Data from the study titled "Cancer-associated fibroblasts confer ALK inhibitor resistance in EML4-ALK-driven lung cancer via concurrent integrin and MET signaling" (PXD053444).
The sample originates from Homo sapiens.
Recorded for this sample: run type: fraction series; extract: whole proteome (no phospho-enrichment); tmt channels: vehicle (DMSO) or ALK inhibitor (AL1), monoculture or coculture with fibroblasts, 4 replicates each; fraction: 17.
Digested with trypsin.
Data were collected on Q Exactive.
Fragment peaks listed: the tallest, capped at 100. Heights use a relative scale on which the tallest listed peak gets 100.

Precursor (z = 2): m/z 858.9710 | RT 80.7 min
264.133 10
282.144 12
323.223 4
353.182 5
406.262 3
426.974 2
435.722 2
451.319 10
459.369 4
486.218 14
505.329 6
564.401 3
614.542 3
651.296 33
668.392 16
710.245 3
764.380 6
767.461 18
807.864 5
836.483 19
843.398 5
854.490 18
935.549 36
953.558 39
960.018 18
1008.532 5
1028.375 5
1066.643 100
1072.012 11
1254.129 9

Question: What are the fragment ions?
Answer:
  651.30 y6
  764.38 y7 +L
  406.26 b1 +(tmtpro)-T
  505.33 b2 +V
  668.39 b3 +Y
  767.46 b4 +V
  854.49 b5 +S
  953.56 b6 +V
  1066.64 b7 +L
  836.48 b5-H2O
  935.55 b6-H2O
  486.22 PTTAD internal

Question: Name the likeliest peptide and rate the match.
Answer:
  (tmtpro)-TVYVSVLPTTADF (near certain, 99%)

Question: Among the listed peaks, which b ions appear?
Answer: b1, b2, b3, b4, b5, b6 and b7.

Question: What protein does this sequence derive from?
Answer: Isoleucine--tRNA ligase, cytoplasmic (IARS1, P41252), residues 1250 to 1262.

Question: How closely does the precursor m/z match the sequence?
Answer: -1.9 ppm, based on a calculated m/z of 858.9726.